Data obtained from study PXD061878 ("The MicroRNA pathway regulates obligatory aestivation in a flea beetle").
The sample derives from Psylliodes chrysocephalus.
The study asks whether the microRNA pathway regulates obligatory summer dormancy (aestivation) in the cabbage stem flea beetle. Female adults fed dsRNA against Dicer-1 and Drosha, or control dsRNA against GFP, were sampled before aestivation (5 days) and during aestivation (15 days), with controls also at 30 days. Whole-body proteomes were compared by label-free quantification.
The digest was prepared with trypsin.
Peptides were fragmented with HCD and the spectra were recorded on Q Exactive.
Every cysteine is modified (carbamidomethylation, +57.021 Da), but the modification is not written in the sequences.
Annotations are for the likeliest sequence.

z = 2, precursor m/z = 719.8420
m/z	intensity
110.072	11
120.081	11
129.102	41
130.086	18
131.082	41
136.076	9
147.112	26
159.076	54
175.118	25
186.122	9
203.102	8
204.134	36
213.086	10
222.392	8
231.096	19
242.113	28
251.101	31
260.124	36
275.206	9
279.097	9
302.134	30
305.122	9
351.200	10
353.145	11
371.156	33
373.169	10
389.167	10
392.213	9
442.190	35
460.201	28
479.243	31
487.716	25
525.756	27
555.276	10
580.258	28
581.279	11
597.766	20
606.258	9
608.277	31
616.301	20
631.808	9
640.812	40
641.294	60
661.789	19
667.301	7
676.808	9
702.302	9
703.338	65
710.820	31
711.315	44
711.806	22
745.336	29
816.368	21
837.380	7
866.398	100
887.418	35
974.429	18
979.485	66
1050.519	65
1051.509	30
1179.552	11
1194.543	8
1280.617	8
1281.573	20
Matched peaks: {"147.112": "y1", "392.213": "y4", "479.243": "y5", "616.301": "y6", "703.338": "y7", "866.398": "y8", "979.485": "y9", "1050.519": "y10", "525.756": "y10(2+)", "1179.552": "y11", "1280.617": "y12", "640.812": "y12(2+)", "159.076": "b2", "260.124": "b3", "389.167": "b4", "460.201": "b5", "129.102": "y1-H2O", "130.086": "y1-NH3", "581.279": "y11-H2O(2+)", "631.808": "y12-H2O(2+)", "242.113": "b3-H2O", "371.156": "b4-H2O", "442.190": "b5-H2O", "555.276": "b6-H2O", "131.082": "a2", "203.102": "internal-TE-CO", "213.086": "internal-TE-H2O", "231.096": "internal-TE", "251.101": "internal-YS", "302.134": "internal-ATE", "373.169": "internal-ATEA", "110.072": "imm(H)", "136.076": "imm(Y)"}
Suggested sequence: SATEALYSHSGSTK - high
Mods: none; Chemical formula: C60H95N17O24; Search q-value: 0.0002; Protein's organism: Psylliodes chrysocephalus; Observed mass: 1437.669 Da; Order not fixed by the main ion series: S1-A2, G11-T13